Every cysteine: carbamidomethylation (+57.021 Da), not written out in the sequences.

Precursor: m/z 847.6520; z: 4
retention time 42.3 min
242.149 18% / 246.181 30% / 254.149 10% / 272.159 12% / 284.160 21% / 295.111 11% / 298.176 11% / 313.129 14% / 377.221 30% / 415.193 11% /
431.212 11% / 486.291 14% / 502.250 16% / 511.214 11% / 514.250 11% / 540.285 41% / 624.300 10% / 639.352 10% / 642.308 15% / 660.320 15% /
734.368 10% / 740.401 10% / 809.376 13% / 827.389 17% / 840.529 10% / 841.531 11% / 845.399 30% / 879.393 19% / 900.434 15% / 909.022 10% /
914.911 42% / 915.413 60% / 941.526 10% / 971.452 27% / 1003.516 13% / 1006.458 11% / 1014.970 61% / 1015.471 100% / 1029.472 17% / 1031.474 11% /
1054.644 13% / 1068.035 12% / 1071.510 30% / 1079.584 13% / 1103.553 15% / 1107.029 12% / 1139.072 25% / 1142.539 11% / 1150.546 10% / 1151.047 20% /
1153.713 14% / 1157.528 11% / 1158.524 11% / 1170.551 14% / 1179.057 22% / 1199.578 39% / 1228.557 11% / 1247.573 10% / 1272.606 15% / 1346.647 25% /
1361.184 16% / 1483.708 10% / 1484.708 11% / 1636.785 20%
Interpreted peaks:
- 246.181: y2
- 254.149: int(SAL-H2O)
- 272.159: int(SAL)
- 284.160: b3-H2O
- 295.111: int(YM)
- 377.221: y3
- 431.212: b4
- 514.250: b5-H2O
- 540.285: y4
- 639.352: y5
- 642.308: b7-H2O
- 660.320: b7
- 740.401: y6
- 827.389: b9-H2O
- 845.399: b9
- 879.393: y14^2
- 900.434: y7
- 914.911: y15^2
- 915.413: y15^2 M+1
- 971.452: y16^2
- 1006.458: y17-NH3^2
- 1014.970: y17^2
- 1015.471: y17^2 M+1
- 1029.472: y8
- 1031.474: b10
- 1071.510: y18^2
- 1107.029: y19^2
- 1150.546: y20^2
- 1151.047: y20^2 M+1
- 1157.528: b12-H2O
- 1158.524: b12-H2O M+1
- 1170.551: y21-NH3^2
- 1179.057: y21^2
- 1199.578: y10
- 1228.557: b13-H2O
- 1346.647: y11
- 1483.708: y12
- 1484.708: y12 M+1
Sequence: LSTETGAGQWGSALSLACNHFGLECTVYMVK - 99%
Elemental formula: C147H227N39O47S3
Precursor error: +1.6 ppm
Matched intensity: 71%
Bond coverage: 21 of 30
Protein's organism: Acetivibrio thermocellus
Measured neutral mass: 3386.579 Da
Stretches of unproven order: L1-E4, T5-A7, G8-Q9, C18-N19, G22-L23, V30-K31

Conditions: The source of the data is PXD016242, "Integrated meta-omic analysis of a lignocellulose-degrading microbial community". Sample details: organism: SEM1b microbial consortium (Ruminiclostridium thermocellum, Coprothermobacter proteolyticus, Methanothermobacter thermautotrophicus and others); material: cells from culture; medium: spruce cellulose medium; time: 18 h. The digest was prepared with trypsin. Spectra from Q Exactive, fragmentation method HCD.